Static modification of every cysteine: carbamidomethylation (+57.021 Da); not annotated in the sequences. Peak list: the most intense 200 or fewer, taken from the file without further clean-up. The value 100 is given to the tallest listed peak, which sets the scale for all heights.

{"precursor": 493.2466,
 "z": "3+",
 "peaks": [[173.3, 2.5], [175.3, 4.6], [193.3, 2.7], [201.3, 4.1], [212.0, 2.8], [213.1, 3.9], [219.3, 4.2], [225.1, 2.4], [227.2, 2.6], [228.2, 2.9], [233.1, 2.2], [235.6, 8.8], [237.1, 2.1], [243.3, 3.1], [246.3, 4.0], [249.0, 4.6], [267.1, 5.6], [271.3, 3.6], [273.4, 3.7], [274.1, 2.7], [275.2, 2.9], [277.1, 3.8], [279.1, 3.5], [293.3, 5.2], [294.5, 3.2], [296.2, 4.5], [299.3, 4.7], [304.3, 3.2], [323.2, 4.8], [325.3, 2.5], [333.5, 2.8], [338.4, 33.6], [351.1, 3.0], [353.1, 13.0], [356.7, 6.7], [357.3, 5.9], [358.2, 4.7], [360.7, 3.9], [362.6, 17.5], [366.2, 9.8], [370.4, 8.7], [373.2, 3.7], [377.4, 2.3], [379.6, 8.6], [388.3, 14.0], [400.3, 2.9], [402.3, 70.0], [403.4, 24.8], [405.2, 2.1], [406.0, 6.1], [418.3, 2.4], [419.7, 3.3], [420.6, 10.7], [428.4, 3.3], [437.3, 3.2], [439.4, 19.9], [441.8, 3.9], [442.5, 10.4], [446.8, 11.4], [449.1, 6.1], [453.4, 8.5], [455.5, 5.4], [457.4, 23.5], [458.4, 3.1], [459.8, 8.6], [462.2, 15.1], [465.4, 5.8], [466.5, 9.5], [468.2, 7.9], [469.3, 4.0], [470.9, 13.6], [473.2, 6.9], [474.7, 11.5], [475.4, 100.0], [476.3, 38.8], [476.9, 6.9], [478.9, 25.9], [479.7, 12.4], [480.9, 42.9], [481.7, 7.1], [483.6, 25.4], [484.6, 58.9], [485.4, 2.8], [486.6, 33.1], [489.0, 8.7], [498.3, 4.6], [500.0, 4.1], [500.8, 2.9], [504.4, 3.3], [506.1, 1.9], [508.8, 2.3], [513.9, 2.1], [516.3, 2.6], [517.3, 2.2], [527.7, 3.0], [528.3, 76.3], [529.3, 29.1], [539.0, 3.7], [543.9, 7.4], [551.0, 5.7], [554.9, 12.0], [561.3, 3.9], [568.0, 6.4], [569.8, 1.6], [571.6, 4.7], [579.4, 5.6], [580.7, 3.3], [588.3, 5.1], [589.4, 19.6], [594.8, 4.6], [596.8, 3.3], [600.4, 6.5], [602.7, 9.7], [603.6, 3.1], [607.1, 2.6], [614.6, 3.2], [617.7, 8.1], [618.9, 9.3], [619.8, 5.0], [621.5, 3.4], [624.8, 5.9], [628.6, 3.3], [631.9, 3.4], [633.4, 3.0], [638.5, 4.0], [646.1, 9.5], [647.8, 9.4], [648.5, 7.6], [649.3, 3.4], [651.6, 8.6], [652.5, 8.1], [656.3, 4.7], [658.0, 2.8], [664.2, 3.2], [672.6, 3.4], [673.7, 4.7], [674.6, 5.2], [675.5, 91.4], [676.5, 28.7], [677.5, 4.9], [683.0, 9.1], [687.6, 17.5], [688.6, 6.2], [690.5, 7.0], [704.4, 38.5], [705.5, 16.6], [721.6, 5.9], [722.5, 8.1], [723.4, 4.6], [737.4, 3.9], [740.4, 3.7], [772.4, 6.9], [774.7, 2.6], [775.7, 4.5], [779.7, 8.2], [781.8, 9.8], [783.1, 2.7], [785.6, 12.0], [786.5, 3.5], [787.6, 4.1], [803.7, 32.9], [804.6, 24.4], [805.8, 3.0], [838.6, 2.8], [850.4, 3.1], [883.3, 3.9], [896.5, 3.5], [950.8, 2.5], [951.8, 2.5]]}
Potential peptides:
1) LAGQYGNVFYW(+3.99)R [0.85]
PTMs: oxidation to kynurenine on W11 | Formula: C70H96N18O18 | Theoretical neutral mass: 1476.7150 Da | Precursor mass error: +2.0 ppm | Explained intensity: 28% | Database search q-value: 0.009 | Neutral mass: 1476.718 Da | Residues the ladder does not order: Y5-N7, Y10-W11
Peak assignments:
675.5,y4
528.3,y3
402.3,b8^2
704.4,b7
338.4,y4^2
803.7,b8
529.3,y3 iso1
676.5,y4 iso1
705.5,b7 iso1
554.9,y8^2
647.8,y10^2
618.9,y9^2
683.0,y11^2
370.4,b4
175.3,y1

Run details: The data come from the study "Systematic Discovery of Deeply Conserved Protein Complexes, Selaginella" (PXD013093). Species sampled: Selaginella moellendorffii. Cleaved with trypsin. Data acquired on Orbitrap Fusion Lumos. Fragment m/z values are accurate only to about 0.5.